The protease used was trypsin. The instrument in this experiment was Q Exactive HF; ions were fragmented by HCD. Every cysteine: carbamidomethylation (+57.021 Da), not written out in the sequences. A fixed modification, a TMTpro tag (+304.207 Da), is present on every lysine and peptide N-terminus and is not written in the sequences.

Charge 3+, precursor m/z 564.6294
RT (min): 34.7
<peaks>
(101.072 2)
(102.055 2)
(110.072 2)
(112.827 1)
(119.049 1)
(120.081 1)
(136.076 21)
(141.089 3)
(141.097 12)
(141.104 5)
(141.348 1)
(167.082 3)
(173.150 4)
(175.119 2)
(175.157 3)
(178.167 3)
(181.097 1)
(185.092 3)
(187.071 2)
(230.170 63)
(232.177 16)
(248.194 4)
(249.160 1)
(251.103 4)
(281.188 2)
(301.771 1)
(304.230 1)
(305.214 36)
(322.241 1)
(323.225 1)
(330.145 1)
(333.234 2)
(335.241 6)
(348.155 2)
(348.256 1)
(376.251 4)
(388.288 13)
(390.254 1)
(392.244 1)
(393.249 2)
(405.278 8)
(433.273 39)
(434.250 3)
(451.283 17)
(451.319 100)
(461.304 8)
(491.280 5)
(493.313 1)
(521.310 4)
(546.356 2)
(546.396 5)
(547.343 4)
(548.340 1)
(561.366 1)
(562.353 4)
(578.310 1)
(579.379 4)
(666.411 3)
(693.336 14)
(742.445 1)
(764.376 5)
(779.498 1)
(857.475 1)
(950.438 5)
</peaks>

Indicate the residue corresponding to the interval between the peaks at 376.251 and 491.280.
Measured gap 115.029 versus residue mass 115.027: a match to asparagine (N) with deamidation.

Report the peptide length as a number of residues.
The peptide has 10 residues.

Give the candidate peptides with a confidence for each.
AN[+0.9840]SDAADYQK
Posterior probability: 99%

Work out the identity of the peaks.
451.319 [y1], 305.214 [whole tag], 136.076 [imm(Y)], 693.336 [b4], 491.280 [b2], 950.438 [b7], 764.376 [b5], 562.353 [y2-NH3], 376.251 [b1], 579.379 [y2], 101.072 [imm(Q)], 578.310 [b3], 561.366 [y2-H2O], 857.475 [y4], 348.256 [a1], 742.445 [y3]

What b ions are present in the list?
b1, b2, b3, b4, b5 and b7.

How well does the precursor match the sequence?
A theoretical m/z of 564.6293 puts the error at +0.3 ppm.

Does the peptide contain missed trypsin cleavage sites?
No.